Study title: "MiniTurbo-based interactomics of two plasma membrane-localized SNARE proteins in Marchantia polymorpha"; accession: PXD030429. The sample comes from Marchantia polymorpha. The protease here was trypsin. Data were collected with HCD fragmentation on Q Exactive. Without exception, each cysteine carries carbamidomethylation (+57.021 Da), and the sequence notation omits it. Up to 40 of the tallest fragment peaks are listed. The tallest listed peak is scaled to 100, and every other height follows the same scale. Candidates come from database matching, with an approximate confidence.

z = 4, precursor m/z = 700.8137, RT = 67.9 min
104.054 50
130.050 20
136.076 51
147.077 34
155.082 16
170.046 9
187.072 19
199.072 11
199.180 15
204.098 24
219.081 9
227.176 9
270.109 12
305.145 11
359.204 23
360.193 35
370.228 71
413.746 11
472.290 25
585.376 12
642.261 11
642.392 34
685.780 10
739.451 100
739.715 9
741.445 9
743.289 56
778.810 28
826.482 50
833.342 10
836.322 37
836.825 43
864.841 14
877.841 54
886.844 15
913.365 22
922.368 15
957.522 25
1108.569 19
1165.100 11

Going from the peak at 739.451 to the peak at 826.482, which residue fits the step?
The gap comes to 87.031. The residue that fits is serine (S), residue mass 87.032.

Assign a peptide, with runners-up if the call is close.
(ac)-MEQHHQYGTESDADTAMSPGLISPR
P(correct): 99%

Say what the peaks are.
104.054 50 imm(M)
130.050 20 ?
136.076 51 imm(Y)
147.077 34 ?
155.082 16 int(PG)
170.046 9 ?
187.072 19 int(DA)
199.072 11 ?
199.180 15 int(LI-28)
204.098 24 ?
219.081 9 int(MS)
227.176 9 int(LI)
270.109 12 ?
305.145 11 ?
359.204 23 y(3)
360.193 35 ?
370.228 71 y(7)^2+
413.746 11 y(8)^2+
472.290 25 y(4)
585.376 12 y(5)
642.261 11 b(10)^2+
642.392 34 y(6)
685.780 10 b(11)^2+
739.451 100 y(7)
739.715 9 ?
741.445 9 ?
743.289 56 b(12)^2+
778.810 28 b(13)^2+
826.482 50 y(8)
833.342 10 b(6)
836.322 37 b(14)^2+
836.825 43 b(14)^2+ iso1
864.841 14 ?
877.841 54 b(15)-18^2+
886.844 15 b(15)^2+
913.365 22 b(16)-18^2+
922.368 15 b(16)^2+
957.522 25 y(9)
1108.569 19 ?
1165.100 11 ?

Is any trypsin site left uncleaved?
No missed cleavages.

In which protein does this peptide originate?
Chloride channel protein (Mp_3g25240, A0AAF6B4L8), residues 1 to 25; it is shared, with other genes numbering 1.